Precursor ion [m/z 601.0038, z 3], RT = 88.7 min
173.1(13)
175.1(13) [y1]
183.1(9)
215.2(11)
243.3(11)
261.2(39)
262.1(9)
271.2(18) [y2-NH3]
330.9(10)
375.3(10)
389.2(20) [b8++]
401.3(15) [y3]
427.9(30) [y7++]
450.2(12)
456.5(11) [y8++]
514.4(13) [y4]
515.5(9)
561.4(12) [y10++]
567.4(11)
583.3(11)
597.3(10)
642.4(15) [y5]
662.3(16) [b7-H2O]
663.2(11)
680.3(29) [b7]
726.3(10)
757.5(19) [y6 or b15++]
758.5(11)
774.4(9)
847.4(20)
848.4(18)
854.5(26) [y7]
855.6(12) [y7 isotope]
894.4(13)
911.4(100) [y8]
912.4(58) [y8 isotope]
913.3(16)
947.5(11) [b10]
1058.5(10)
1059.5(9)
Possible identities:
- LDGHGTVPLGPDQILLR [firm, 99%]
Chemical formula: C80H133N23O24 | Precursor mass error: +0.1 ppm | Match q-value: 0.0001 | Taxon: Danio rerio | Measured neutral mass: 1799.990 Da | Residues whose order the peaks leave open: L1-V7, P11-D12

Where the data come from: The sample under study is from Danio rerio. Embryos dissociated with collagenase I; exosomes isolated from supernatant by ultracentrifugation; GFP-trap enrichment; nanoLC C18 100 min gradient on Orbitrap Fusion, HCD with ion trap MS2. Conditions of this sample: material: extracellular vesicles. The digest was prepared with trypsin. The measurements used LTQ Orbitrap as the mass spectrometer and HCD for fragmentation. MS2 resolution: low (0.5 m/z tolerance).